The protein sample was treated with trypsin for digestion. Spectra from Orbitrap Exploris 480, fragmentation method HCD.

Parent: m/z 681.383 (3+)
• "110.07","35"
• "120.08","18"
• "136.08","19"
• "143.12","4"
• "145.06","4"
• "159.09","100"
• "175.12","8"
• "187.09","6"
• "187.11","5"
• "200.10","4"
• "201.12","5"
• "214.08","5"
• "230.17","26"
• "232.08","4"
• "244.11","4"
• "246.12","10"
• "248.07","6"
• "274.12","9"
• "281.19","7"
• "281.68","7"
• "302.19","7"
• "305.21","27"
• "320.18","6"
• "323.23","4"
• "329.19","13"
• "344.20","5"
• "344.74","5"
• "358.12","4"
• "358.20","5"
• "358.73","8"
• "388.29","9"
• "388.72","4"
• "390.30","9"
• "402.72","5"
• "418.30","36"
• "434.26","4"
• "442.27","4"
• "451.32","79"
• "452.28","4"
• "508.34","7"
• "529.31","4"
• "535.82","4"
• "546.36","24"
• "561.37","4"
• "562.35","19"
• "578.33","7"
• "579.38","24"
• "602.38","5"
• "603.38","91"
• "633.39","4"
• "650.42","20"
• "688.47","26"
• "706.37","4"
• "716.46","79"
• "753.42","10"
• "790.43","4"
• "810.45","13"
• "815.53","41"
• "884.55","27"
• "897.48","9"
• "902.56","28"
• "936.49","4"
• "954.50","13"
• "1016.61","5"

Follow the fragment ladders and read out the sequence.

The precursor, m/z 681.383 with charge state 3+, has neutral mass 2041.127 Da.

y ladder (C-terminus first), start = water + proton (19.018):
y1 451.32: +432.30 = K(+304.21)
y2 579.38: +128.06 = Q
y3 650.42: +71.04 = A
y4 753.42: +103.00 = C
y5 810.45: +57.03 = G
y6 897.48: +87.03 = S
y7 954.50: +57.02 = G
Last y -> MH+ (whole peptide): 1087.63 = an unresolved gap

Series: b; read from: N-terminus; start: a proton (1.007):
b1 418.30: +417.29 = L/I with the terminal +304.21
b2 546.36: +128.06 = Q
b3 603.38: +57.02 = G
b4 716.46: +113.08 = L/I
b5 815.53: +99.07 = V
b6 902.56: +87.03 = S

Given the precursor mass, the b ion at 902.56 and the y ion at 954.50 break bonds that are 186.08 apart: W

Peptide matched to the spectrum: [TMTpro]-LQGIVSWGSGCAQK[TMTpro], computed mass 2041.128 Da. These steps cannot tell L from I.

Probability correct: 0.99
Peak identities: 145.06 int. GS, 159.09 imm W, 187.11 int. VS, 200.10 int. AQ, 232.08 int. GCA, 244.11 int. WG, 246.12 int. SW-CO, 248.07 int. SGC, 274.12 int. SW, 281.68 y2-NH3++, 305.21 tag ion, 390.30 a1, 418.30 b1, 451.32 y1, 546.36 b2, 561.37 y2-H2O, 562.35 y2-NH3, 579.38 y2, 603.38 b3, 633.39 y3-NH3, 650.42 y3, 688.47 a4, 716.46 b4, 753.42 y4, 810.45 y5, 815.53 b5, 884.55 b6-H2O, 897.48 y6, 902.56 b6, 936.49 y7-H2O, 954.50 y7